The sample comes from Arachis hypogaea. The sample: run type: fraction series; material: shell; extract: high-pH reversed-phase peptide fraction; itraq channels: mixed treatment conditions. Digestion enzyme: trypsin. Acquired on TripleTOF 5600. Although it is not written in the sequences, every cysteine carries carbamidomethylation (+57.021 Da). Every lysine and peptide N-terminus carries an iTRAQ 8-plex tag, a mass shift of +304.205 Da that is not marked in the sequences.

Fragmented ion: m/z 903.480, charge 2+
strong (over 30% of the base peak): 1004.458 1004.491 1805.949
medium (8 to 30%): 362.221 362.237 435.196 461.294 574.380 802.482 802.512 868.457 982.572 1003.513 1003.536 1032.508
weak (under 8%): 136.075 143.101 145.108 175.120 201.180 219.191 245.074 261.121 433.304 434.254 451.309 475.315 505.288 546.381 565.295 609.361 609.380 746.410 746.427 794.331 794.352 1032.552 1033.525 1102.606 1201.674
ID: GVILDPLPFDMER - firm, 99%
Modified residues: only the fixed ones
Molecular formula: C75[13C]7H132N19[15N]O23S
Explained intensity: 26%
Cleavages seen: 7 of 12
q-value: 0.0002
Ion assignments: 1004.491 -> y8, 574.380 -> b3, 461.294 -> b2, 435.196 -> y3, 362.237 -> b1, 802.512 -> b5, 433.304 -> a2, 175.120 -> y1, 794.352 -> y6